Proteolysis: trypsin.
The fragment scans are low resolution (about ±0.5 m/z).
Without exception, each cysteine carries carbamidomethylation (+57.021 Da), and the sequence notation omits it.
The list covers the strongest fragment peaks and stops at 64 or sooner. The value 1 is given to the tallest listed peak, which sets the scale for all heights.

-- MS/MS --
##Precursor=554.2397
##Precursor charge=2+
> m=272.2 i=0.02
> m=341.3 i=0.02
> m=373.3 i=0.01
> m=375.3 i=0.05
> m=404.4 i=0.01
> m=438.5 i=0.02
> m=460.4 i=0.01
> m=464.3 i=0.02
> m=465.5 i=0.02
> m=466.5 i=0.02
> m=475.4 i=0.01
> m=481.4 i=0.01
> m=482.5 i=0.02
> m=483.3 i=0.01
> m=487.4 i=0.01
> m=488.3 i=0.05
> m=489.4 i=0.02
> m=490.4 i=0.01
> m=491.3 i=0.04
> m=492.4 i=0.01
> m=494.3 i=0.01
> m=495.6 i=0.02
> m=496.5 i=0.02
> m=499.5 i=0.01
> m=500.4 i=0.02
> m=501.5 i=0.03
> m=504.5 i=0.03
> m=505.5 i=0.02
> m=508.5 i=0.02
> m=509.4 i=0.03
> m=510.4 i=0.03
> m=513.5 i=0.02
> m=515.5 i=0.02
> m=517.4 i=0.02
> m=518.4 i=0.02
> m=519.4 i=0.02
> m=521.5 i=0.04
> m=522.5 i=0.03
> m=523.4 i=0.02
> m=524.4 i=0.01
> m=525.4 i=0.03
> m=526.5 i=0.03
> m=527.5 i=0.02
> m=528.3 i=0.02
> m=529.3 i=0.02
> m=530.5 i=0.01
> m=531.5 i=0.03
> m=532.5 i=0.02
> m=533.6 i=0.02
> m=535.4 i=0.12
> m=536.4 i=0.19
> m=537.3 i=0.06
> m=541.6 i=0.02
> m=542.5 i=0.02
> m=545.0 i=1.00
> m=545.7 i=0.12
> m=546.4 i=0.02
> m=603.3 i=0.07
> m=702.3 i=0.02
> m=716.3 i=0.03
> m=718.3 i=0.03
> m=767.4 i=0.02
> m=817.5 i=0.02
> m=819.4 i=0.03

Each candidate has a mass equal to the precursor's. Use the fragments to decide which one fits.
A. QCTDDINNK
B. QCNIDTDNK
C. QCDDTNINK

QCTDDINNK, labeled A.

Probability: 99%
Interpreted peaks: 375.3 (y3); 488.3 (y4); 489.4 (y4 isotope); 545.0 (prec-H2O++); 716.3 (b6-NH3); 718.3 (y6); 819.4 (y7)